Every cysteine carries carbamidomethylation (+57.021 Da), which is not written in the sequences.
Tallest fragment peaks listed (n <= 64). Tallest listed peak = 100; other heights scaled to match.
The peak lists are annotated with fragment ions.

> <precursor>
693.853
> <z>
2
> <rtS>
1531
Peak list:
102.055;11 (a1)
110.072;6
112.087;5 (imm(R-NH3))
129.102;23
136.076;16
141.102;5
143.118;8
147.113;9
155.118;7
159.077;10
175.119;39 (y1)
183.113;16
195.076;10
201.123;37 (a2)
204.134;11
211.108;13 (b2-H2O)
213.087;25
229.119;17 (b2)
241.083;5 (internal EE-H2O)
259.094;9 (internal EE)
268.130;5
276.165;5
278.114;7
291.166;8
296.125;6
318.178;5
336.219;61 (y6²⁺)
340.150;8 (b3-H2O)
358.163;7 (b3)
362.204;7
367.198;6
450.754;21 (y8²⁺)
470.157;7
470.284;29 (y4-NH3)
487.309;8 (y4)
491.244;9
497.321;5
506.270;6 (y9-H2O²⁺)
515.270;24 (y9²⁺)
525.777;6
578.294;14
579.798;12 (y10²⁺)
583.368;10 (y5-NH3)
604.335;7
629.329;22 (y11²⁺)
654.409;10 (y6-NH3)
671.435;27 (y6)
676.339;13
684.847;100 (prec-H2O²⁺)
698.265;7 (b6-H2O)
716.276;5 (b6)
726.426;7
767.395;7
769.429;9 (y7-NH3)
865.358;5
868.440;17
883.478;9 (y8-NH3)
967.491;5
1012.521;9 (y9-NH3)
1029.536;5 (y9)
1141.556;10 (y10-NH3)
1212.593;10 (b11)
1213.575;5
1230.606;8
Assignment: EVEENDAIGVRR, 99%
Modified residues: none; Bonds covered: 7 of 11; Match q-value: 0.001; Neutral mass: 1385.691 Da; Residues the ladder does not order: N5-D6, A7-I8, G9-R11

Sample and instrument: Sample: Equus caballus. Digestion protease: trypsin. MS/MS on Q Exactive HF, fragmentation by HCD.